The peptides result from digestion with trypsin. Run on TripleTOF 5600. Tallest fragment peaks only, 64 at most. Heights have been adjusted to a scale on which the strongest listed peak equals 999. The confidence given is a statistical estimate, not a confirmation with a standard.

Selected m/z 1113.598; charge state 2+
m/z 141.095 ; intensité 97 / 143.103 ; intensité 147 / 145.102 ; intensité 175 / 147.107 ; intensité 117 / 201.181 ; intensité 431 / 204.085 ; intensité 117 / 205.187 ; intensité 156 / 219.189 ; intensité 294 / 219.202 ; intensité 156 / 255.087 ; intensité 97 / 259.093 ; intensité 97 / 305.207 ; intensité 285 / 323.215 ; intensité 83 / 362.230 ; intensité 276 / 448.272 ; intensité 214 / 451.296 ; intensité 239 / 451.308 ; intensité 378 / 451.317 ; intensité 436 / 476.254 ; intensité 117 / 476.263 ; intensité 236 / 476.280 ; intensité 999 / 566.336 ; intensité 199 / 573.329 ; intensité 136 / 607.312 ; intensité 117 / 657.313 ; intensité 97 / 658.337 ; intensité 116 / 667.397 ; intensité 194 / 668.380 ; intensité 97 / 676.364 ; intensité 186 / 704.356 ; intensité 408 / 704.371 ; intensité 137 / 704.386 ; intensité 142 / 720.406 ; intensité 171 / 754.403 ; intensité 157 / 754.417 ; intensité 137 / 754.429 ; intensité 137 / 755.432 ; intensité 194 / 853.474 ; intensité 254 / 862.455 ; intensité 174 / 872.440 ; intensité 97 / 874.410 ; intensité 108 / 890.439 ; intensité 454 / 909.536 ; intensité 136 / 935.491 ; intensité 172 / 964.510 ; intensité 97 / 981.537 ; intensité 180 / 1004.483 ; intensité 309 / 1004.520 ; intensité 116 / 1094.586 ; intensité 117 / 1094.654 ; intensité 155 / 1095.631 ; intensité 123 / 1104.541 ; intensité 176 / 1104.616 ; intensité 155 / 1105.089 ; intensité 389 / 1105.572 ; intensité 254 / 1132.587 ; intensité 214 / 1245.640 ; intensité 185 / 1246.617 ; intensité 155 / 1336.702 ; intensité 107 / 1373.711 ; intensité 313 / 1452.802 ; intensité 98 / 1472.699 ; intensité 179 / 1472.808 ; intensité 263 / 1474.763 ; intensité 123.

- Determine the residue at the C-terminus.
  Residue: lysine (K).

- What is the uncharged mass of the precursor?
  From (m/z − 1.00728) × 2 we get 2225.181 Da.

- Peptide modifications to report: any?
  Yes, it is modified: an iTRAQ 8-plex tag on the N-terminus and an iTRAQ 8-plex tag on K14.

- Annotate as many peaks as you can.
  b1 at 362.230, y1 at 451.317, b2 at 476.280, y2 at 566.336, b3 at 573.329, y3 at 667.397, b4 at 704.371, y4 at 754.429, a5 at 862.455, b5-H2O at 872.440, b5 at 890.439, y6-NH3 at 964.510, y6 at 981.537, b6 at 1004.483, y7 at 1094.654, parent-NH3(2+) at 1105.089, b8 at 1245.640, b9 at 1373.711

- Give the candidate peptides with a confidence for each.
  [iTRAQ8plex]-GNPMWNQLQVSTDK[iTRAQ8plex]
How sure: 0.99

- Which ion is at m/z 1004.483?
  The m/z 1004.483 peak is b6, meaning the first 6 residues (GNPMWN), charge 1+.